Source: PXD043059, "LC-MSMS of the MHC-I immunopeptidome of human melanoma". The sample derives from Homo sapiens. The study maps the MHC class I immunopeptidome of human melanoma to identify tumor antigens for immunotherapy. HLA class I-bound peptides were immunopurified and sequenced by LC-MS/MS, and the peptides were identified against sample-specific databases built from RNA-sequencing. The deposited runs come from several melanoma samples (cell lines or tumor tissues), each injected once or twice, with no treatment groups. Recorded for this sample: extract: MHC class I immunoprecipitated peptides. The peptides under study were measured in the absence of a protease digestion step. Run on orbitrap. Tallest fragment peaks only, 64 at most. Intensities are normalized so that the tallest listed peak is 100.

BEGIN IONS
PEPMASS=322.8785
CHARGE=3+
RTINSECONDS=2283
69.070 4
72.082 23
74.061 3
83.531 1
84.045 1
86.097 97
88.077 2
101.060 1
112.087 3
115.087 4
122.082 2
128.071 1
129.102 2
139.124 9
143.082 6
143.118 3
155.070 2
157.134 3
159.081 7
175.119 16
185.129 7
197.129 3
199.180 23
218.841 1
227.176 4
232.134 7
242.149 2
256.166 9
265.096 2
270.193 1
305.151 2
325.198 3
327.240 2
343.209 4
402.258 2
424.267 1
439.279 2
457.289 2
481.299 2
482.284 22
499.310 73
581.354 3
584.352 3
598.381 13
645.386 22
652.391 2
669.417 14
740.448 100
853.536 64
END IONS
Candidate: ILAAVPARR (99%)
Modified residues: none
Theoretical neutral mass: 965.6134 Da
Precursor error: +0.2 ppm
Share of listed intensity explained: 85%
Cleavages seen: 7 of 8
Protein: Probable ATP-dependent RNA helicase DDX49 (DDX49, Q9Y6V7)
Location: 172-180
Species: Homo sapiens
Observed mass: 965.614 Da
Fragment assignments: {"72.082": "imm. V", "86.097": "imm. L/I", "112.087": "imm. R-NH3", "115.087": "int AA-CO", "143.082": "int AA", "157.134": "int LA-CO", "175.119": "y_1", "185.129": "int LA", "197.129": "int VP", "199.180": "a_2", "227.176": "b_2", "242.149": "int AAV", "256.166": "int LAA", "325.198": "int PAR", "402.258": "y_3", "424.267": "int VPAR", "481.299": "y_4-H2O", "482.284": "y_4-NH3", "499.310": "y_4", "581.354": "y_5-NH3", "598.381": "y_5", "652.391": "y_6-NH3", "669.417": "y_6", "740.448": "y_7", "853.536": "y_8"}